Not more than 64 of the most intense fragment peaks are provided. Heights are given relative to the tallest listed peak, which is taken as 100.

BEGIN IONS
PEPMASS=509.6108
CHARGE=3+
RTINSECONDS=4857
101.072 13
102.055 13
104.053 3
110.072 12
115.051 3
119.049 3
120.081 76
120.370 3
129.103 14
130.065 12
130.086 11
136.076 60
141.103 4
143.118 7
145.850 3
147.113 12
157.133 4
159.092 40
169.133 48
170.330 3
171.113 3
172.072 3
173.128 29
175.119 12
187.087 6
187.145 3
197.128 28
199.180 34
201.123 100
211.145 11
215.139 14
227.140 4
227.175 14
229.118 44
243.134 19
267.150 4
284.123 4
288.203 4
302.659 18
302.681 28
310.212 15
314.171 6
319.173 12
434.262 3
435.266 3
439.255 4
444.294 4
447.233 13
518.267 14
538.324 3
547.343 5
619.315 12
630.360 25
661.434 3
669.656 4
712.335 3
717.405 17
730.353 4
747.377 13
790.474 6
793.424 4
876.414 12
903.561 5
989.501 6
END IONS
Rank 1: DILPVLEQTAQSGR (99%)
Modified residues: none
Chemical formula: C65H111N19O23
Theoretical neutral mass: 1525.8100 Da
Precursor mass error: +0.4 ppm
Bonds covered: 10 of 13
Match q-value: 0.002
Stretches of unproven order: D1-I2, L3-P4, S12-G13
Labelled peaks: 101.072: Q immonium; 102.055: E immonium; 175.119: y1; 201.123: a2; 229.118: b2; 310.212: internal LPV; 319.173: y3; 439.255: b4; 447.233: y4; 518.267: y5; 538.324: b5; 619.315: y6; 730.353: y7-NH3; 747.377: y7; 876.414: y8; 989.501: y9

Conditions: Methodological study of metaproteomics on mouse faeces, assessing sample preparation (with or without low speed centrifugation to remove debris) and data analysis strategies such as metagenome-derived versus single-organism databases and one- versus two-step searches. Metaproteome results are compared with metagenome taxonomy and function. Recorded for this sample: organism: mouse gut metagenome; material: faeces. Enzymatic digestion was performed using trypsin. Spectra were acquired by HCD fragmentation; the instrument was Q Exactive HF.